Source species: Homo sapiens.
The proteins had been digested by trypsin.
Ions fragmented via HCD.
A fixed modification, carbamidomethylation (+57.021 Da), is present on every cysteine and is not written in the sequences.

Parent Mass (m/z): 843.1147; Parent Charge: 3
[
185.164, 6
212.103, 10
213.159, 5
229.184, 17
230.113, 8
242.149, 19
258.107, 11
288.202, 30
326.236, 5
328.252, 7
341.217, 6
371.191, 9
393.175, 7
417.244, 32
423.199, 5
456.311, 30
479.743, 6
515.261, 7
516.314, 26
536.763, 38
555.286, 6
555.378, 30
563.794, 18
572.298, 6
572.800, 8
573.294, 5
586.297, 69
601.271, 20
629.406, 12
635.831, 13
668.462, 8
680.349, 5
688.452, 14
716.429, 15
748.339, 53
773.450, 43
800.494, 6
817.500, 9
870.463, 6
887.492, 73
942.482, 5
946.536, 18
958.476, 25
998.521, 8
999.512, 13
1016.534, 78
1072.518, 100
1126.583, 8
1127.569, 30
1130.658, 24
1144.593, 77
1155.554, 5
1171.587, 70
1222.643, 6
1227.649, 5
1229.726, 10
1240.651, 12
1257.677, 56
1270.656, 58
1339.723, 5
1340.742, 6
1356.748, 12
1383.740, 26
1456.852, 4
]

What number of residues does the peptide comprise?
22 residues in total.

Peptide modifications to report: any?
Yes, this peptide carries carbamylation on the N-terminus.

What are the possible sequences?
(carb)-SVYAHFPINVVIQENGSLVEIR
Est. probability: 99%
Runners-up: none close

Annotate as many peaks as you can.
185.164 is int. VI-CO | 212.103 is b2-H2O | 213.159 is int. VI | 230.113 is b2 | 242.149 is int. IQ | 258.107 is int. QE | 288.202 is y2 | 341.217 is int. VIQ | 371.191 is int. IQE | 393.175 is b3 | 417.244 is y3 | 423.199 is b7 2+ | 479.743 is b8 2+ | 516.314 is y4 | 536.763 is b9 2+ | 563.794 is y10-H2O 2+ | 572.800 is y10 2+ | 586.297 is b10 2+ | 601.271 is b5 | 635.831 is b11 2+ | 716.429 is y6 | 748.339 is b6 | 773.450 is y7 | 870.463 is y8-NH3 | 887.492 is y8 | 958.476 is b8 | 998.521 is y9-H2O | 999.512 is y9-NH3 | 1016.534 is y9 | 1072.518 is b9 | 1126.583 is y10-H2O | 1127.569 is y10-NH3 | 1144.593 is y10 | 1171.587 is b10 | 1240.651 is y11-NH3 | 1257.677 is y11 | 1270.656 is b11 | 1339.723 is y12-NH3 | 1356.748 is y12 | 1383.740 is b12

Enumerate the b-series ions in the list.
b2, b3, b5, b6, b7, b8, b9, b10, b11 and b12.

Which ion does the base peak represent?
The m/z 1072.518 peak is b9, meaning the first 9 residues (SVYAHFPIN), charge 1+.

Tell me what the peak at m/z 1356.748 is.
You are looking at y12 at m/z 1356.748, which corresponds to the last 12 residues (VIQENGSLVEIR), charge 1+.

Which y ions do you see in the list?
y2, y3, y4, y6, y7, y8, y9, y10, y11 and y12.